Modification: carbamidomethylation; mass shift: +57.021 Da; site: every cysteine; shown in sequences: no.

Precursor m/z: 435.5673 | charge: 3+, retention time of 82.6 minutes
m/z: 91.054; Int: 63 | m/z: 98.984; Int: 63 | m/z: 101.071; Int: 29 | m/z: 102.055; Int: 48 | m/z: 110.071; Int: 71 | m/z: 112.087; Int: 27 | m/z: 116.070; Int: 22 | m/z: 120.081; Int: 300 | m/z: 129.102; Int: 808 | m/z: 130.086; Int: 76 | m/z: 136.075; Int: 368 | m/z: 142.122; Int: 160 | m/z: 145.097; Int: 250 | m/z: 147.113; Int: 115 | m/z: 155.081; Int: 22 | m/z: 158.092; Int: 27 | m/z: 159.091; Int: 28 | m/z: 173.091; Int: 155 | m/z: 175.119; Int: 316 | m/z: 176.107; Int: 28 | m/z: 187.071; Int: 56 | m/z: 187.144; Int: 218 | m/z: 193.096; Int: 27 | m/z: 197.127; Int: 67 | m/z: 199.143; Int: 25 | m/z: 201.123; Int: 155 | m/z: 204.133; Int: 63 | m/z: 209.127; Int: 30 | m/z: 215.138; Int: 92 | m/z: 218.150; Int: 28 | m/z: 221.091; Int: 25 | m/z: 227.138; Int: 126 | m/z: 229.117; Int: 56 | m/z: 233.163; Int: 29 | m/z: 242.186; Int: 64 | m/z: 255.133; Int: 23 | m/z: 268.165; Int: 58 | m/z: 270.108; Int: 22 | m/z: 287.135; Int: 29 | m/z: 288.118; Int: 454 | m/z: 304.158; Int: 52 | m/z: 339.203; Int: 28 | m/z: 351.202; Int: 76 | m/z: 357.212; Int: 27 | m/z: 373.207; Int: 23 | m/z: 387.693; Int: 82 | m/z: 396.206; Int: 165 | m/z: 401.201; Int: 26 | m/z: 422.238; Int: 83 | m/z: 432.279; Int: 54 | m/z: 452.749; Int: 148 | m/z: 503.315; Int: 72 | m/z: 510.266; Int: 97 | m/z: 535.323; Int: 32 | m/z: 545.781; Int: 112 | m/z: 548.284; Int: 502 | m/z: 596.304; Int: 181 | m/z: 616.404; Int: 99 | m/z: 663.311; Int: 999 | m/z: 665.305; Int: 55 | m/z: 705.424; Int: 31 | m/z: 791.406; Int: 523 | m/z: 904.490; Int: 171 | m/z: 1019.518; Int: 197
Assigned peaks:
y1 +R: 175.119
y2 +E: 304.158
y4 +IM: 548.284
y5 +D: 663.311
y6 +K: 791.406
y6 2+: 396.206
y7 +L: 904.490
y7 2+: 452.749
y8 +D: 1019.518
y8 2+: 510.266
y9 2+ +A: 545.781
y10 2+ +T: 596.304
b2 +IT: 215.138
b4 +AD: 401.201
y1-NH3: 158.092
y2-NH3: 287.135
y6-NH3 2+: 387.693
b2-H2O: 197.127
b3-H2O: 268.165
a2: 187.144
a4: 373.207
int(TA-CO): 145.097
int(TA-H2O): 155.081
int(TA): 173.091
int(AD): 187.071
int(DL-CO): 201.123
int(DL): 229.117
int(LK): 242.186
int(TAD-H2O): 270.108
int(TAD): 288.118
int(DLK): 357.212
imm(E): 102.055
imm(R-NH3): 112.087
Leading candidate: ITADLKDIMER
Confidence: confident, 99%
PTMs: none; Elemental formula: C55H97N15O19S; Theoretical neutral mass: 1303.6806 Da; Error: -0.4 ppm; Matched intensity: 64%; Protein match: MFN2 (MEDL_27245, A0A8S3RX23); Location: 369-379; Observed mass: 1303.680 Da; Stretches of unproven order: I8-M9

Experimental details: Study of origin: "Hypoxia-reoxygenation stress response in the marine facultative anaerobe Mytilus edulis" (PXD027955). Sample: Mytilus edulis. Digestion protease: trypsin. Note that the instrument was Q Exactive.